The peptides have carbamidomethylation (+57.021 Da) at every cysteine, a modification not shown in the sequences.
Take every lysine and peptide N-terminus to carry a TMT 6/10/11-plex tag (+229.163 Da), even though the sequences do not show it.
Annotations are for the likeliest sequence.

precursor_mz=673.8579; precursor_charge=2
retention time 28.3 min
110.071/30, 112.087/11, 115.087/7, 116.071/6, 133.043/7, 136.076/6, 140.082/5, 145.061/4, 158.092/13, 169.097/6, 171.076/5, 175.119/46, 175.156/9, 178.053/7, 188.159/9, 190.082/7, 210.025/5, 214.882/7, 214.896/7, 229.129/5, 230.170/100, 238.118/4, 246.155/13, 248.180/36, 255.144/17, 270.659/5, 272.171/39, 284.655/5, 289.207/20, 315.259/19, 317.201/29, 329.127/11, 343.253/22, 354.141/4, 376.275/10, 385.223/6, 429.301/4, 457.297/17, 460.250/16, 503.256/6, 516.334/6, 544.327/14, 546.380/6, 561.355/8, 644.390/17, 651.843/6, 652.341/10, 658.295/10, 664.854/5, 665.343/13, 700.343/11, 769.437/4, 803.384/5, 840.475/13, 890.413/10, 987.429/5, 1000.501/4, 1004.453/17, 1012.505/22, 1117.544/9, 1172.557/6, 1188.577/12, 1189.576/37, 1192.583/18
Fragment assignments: {"175.119": "y1", "246.155": "y2", "803.384": "y7", "890.413": "y8", "1004.453": "y9", "343.253": "b1", "457.297": "b2", "544.327": "b3", "769.437": "b5", "840.475": "b6", "1000.501": "b7", "158.092": "y1-NH3", "229.129": "y2-NH3", "658.295": "y6-NH3", "987.429": "y9-NH3", "315.259": "a1", "429.301": "a2", "516.334": "a3", "664.854": "prec-H2O(2+)", "665.343": "prec-NH3(2+)", "329.127": "internal PAC", "112.087": "imm. R-NH3", "133.043": "imm. C(cam)", "230.170": "intact tag"}
What it could be:
* LNSQPACTAR (confidence 0.99)
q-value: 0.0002 | Residues whose order the peaks leave open: Q4-P5

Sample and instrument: The digestion used trypsin.